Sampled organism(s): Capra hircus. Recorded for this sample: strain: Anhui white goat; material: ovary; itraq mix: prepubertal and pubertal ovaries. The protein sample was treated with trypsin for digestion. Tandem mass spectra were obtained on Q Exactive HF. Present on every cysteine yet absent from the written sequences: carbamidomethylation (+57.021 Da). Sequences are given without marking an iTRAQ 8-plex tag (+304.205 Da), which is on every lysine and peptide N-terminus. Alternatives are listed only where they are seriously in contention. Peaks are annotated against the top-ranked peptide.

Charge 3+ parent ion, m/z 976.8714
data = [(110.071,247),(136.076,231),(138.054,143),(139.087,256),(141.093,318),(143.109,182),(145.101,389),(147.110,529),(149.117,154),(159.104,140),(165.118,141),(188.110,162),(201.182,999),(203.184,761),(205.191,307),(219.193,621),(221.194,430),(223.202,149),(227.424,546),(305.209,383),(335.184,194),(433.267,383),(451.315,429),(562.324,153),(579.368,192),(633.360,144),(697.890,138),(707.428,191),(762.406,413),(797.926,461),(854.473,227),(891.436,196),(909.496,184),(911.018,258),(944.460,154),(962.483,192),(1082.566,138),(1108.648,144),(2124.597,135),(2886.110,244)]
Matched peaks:
797.926 → b9(2+)
451.315 → y1
762.406 → b4
433.267 → b1
911.018 → b11(2+)
854.473 → b10(2+)
891.436 → b5
579.368 → y2
962.483 → b6
909.496 → y5
944.460 → b6-H2O
562.324 → b2
633.360 → b3
697.890 → b7(2+)
Peptide matches: {"QEAEEAKEALLQASQDQK": 0.98}
Mods: only the fixed ones
Elemental formula: C104[13C]21H210N33[15N]3O43
Calculated mass: 2927.5968 Da
Explained intensity: 30%
Backbone bonds with an ion: 13 of 17
Protein: Moesin (MSN, A0A452EEE2)
Location: 483-500
Organism: Capra hircus